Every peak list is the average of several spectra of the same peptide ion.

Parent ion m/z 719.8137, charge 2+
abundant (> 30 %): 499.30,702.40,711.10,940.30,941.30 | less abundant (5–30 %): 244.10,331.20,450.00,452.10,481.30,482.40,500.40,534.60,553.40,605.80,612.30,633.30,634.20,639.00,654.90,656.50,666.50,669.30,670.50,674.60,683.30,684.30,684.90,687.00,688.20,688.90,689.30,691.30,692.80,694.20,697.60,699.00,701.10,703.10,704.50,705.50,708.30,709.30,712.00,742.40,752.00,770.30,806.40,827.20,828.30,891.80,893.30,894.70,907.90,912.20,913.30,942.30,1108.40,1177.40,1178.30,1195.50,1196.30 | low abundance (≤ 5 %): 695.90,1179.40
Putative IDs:
- C(+39.99)NC(+57.02)QSHGIPASPK - confident
Mods: cyclised carbamidomethylation on C1 and carbamidomethylation on C3 | Theoretical neutral mass: 1437.6129 Da | Share of listed intensity explained: 52% | Bonds covered: 7 of 12 | Source protein: Integrin beta-1 (Itgb1, P49134) | Protein positions: 465-477 | Protein's organism: Rattus norvegicus
Ion assignments:
244.10: y2
331.20: y3
499.30: y5
612.30: y6
669.30: y7
806.40: y8
893.30: y9
633.30: b5
770.30: b6
827.20: b7
940.30: b8
1108.40: b10
1195.50: b11
481.30: y5-H2O
1177.40: b11-H2O
711.10: prec-H2O++
482.40: y5-H2O isotope
500.40: y5 isotope
941.30: b8 isotope
1196.30: b11 isotope

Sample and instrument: The sample analysed here came from Rattus norvegicus. For these spectra the fragmentation method was CID. The fragment scans are low resolution (about ±0.5 m/z).